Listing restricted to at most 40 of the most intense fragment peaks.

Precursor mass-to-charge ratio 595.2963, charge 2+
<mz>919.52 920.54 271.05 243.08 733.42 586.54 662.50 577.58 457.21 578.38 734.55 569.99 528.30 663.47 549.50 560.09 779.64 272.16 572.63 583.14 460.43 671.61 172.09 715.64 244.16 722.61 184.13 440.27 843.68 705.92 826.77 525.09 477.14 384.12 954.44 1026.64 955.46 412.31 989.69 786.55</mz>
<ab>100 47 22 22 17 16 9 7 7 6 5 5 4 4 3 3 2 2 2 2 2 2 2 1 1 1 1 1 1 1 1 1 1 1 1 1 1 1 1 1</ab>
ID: (cam)-NVWASDIEAK (confidence 80%) / another sequence or form (confidence 20%)
Precursor neutral mass: 1188.578 Da
Fragment ions:
662.50,y6+
733.42,y7+ +A
919.52,y8+ +W
271.05,b2+ +(cam)-NV
457.21,b3+ +W
528.30,b4+ +A
243.08,a2+
586.54,p-H2O++
663.47,y6+ 13C
734.55,y7+ 13C
920.54,y8+ 13C

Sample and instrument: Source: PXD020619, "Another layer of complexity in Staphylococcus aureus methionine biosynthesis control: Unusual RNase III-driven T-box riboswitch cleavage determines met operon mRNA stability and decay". Sample origin: Staphylococcus aureus subsp. aureus str. Newman. Conditions of this sample: strain: Newman; material: cells; medium: chemically defined medium without methionine; treatment: methionine addition after methionine deprivation; dose: 10 mM methionine. The protease used was trypsin. The fragment scans are low resolution (about ±0.5 m/z).